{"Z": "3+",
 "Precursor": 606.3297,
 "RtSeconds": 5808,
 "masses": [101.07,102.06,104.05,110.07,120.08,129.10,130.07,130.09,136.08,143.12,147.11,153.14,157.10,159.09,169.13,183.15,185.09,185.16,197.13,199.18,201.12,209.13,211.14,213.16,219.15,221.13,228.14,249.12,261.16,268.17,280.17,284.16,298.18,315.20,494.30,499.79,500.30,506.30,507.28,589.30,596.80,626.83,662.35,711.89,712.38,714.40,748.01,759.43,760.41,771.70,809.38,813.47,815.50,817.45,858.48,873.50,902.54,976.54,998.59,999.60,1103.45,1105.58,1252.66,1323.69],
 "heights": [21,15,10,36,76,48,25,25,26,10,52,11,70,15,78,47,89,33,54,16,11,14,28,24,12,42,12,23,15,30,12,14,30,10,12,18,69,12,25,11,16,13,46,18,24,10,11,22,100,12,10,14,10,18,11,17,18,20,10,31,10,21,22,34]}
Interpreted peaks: y1 147.11, y3 315.20, y6 714.40, y7 813.47, y8 976.54, y9 1105.58, y10 1252.66, y10(2+) 626.83, y11 1323.69, y11(2+) 662.35, y12(2+) 711.89, y13(2+) 760.41, y13(3+) 507.28, b2 185.09, b3 298.18, b5 494.30, y1-18 129.10, y1-17 130.09, y2-17 201.12, b3-18 280.17, a2 157.10, internal-PV-28 169.13, internal-PL-28 183.15, internal-PV 197.13, internal-PL 211.14, internal-PVA 268.17, immonium E 102.06, immonium F 120.08, immonium Y 136.08, immonium W 159.09, y12(2+) 13C 712.38
Plausible peptides:
1) SPLPVAFEYVRWGPAK - very strong
Mods: none | Chemical formula: C88H129N21O21 | Monoisotopic mass: 1815.9672 Da | Error: +0.0 ppm | Backbone bonds with an ion: 11 of 15 | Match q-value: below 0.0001 | From protein: Cationic amino acid transporter 2A (Atrc2, Q8R2J2) | Location: 145-160 | Protein's organism: Mus musculus

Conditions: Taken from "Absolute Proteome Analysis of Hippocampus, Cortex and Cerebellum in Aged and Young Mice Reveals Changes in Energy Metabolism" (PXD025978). Organism(s): Mus musculus. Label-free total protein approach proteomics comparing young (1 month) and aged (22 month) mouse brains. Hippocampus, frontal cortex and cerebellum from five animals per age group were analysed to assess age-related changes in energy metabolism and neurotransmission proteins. The sample: strain: C57BL/10J; extract: SDS lysate, MED FASP LysC and trypsin digest. The digestion used trypsin. Setup: Q Exactive HF, HCD.